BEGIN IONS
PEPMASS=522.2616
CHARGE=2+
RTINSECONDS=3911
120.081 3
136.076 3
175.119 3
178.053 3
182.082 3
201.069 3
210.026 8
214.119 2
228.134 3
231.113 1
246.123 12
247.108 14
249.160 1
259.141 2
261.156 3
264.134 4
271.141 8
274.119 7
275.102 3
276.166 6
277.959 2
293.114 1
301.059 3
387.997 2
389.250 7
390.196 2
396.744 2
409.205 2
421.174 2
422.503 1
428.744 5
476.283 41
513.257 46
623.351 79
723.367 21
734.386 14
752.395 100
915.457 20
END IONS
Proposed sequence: QYEFSLTR
Estimated probability: 99%
Theoretical neutral mass: 1042.5084 Da | Share of listed intensity explained: 77% | Backbone bonds with an ion: 7 of 7 | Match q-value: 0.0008 | Protein match: Thy-1 membrane glycoprotein (THY1, P04216) | Position in protein: 49-56 | Organism: Homo sapiens | Stretches of unproven order: none
Annotated peaks: immonium F (120.081) | immonium Y (136.076) | y1 (175.119) | y2-NH3 (259.141) | a2 (264.134) | b2-H2O (274.119) | b2-NH3 (275.102) | y2 (276.166) | YE internal (293.114) | y3 (389.250) | b3 (421.174) | y4 (476.283) | precursor-H2O++ (513.257) | y5 (623.351) | y6-H2O (734.386) | y6 (752.395) | y7 (915.457)

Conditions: The sample under study is from Homo sapiens. Sample details: clinical group: ovarian cancer metastasis; extract: ECM enrichment, urea solubilization, trypsin digest. Digested with trypsin. The experiment used Q Exactive as its mass spectrometer.